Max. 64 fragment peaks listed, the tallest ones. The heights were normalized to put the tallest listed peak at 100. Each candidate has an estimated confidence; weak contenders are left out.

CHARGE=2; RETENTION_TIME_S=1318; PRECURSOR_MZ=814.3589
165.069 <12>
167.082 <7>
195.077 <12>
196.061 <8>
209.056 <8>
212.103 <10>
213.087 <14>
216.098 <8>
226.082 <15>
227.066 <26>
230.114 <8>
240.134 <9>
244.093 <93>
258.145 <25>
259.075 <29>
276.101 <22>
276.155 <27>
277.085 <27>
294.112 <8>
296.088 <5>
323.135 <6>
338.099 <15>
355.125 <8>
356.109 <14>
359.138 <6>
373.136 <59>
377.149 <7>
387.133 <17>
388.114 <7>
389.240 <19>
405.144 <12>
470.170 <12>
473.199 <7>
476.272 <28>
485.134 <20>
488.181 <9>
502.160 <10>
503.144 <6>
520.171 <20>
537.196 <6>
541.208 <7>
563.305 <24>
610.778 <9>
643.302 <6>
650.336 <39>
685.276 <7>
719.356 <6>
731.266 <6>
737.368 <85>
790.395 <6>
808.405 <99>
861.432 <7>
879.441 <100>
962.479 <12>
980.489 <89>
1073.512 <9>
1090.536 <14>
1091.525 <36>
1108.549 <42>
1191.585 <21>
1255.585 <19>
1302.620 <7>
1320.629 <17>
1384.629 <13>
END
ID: DQEM[Oxidation]QTAASSSSLEK
Match confidence: 99%
Mods: oxidation on M4 | Theoretical neutral mass: 1626.7043 Da | Mass error: -0.6 ppm | Share of listed intensity explained: 85% | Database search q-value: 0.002 | Observed mass: 1626.703 Da | Order not shown by the fragments: D1-Q2, E14-K15
Fragment ions:
| m/z | ion |
|---|---|
| 276.16 | y2 |
| 389.24 | y3 |
| 476.27 | y4 |
| 563.31 | y5 |
| 650.34 | y6 |
| 737.37 | y7 |
| 808.41 | y8 |
| 879.44 | y9 |
| 980.49 | y10 |
| 1108.55 | y11 |
| 1255.59 | y12 |
| 1384.63 | y13 |
| 244.09 | b2 |
| 373.14 | b3 |
| 520.17 | b4 |
| 258.15 | y2-H2O |
| 719.36 | y7-H2O |
| 790.40 | y8-H2O |
| 861.43 | y9-H2O |
| 962.48 | y10-H2O |
| 1090.54 | y11-H2O |
| 1091.53 | y11-NH3 |
| 1191.59 | y12-CH4SO |
| 1320.63 | y13-CH4SO |
| 226.08 | b2-H2O |
| 227.07 | b2-NH3 |
| 355.13 | b3-H2O |
| 356.11 | b3-NH3 |
| 502.16 | b4-H2O |
| 503.14 | b4-NH3 |
| 685.28 | b6-CH4SO |
| 731.27 | b6-H2O |
| 216.10 | a2 |
| 212.10 | int. QT-H2O |
| 230.11 | int. QT |
| 259.08 | int. EM[Oxidation]-H2O |
| 276.10 | int. M[Oxidation]Q |
| 277.09 | int. EM[Oxidation] |
| 359.14 | int. M[Oxidation]QT-H2O |
| 377.15 | int. M[Oxidation]QT |
| 387.13 | int. QEM[Oxidation]-H2O |
| 405.14 | int. QEM[Oxidation] |

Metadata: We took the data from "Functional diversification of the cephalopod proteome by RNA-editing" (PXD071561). Sample organism: Doryteuthis pealeii. Protease for the digest: trypsin. The spectra come from Orbitrap Exploris 480, and fragmentation was by HCD.